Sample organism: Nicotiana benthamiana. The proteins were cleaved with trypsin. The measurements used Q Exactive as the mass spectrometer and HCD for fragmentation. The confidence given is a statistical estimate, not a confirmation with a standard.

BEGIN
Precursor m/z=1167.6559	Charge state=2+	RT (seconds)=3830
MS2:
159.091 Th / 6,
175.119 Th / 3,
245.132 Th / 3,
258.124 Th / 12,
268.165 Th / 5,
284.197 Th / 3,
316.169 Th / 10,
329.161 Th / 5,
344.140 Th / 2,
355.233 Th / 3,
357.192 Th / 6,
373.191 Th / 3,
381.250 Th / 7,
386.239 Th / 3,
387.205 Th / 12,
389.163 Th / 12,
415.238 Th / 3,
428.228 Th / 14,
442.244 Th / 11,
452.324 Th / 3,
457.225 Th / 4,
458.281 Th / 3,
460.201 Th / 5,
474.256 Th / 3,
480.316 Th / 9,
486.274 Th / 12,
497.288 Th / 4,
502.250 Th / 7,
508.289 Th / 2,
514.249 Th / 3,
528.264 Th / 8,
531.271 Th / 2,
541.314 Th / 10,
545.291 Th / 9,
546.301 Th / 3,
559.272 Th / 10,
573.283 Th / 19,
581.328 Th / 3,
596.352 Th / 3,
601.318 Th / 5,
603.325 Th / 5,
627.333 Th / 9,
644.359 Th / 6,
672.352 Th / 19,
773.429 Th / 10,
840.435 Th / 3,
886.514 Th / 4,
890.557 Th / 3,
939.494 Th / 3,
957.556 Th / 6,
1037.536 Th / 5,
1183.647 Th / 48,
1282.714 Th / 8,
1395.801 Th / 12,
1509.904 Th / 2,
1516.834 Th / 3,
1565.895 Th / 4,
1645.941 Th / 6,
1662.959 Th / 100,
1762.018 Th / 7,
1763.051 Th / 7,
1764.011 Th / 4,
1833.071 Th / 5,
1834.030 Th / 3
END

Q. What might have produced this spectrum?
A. WAMLAVPGILVPEALGLGNWVK - firm, 99%

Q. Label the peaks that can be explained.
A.
| m/z | ion |
|---|---|
| 546.301 | y4 |
| 603.325 | y5 |
| 773.429 | y7 |
| 886.514 | y8 |
| 957.556 | y9 |
| 1183.647 | y11 |
| 1282.714 | y12 |
| 1395.801 | y13 |
| 1565.895 | y15 |
| 1662.959 | y16 |
| 1762.018 | y17 |
| 1833.071 | y18 |
| 258.124 | b2 |
| 389.163 | b3 |
| 502.250 | b4 |
| 573.283 | b5 |
| 672.352 | b6 |
| 415.238 | y3-NH3 |
| 1645.941 | y16-NH3 |
| 474.256 | a4 |
| 545.291 | a5 |
| 644.359 | a6 |
| 245.132 | internal ML |
| 268.165 | internal AVP |
| 284.197 | internal LAV |
| 316.169 | internal AML |
| 355.233 | internal ALGL |
| 381.250 | internal LAVP |
| 387.205 | internal AMLA |
| 480.316 | internal PGILV |
| 581.328 | internal PEALGL |
| 159.091 | Imm-W |

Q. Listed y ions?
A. y4, y5, y7, y8, y9, y11, y12, y13, y15, y16, y17 and y18.

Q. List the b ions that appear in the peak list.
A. b2, b3, b4, b5 and b6.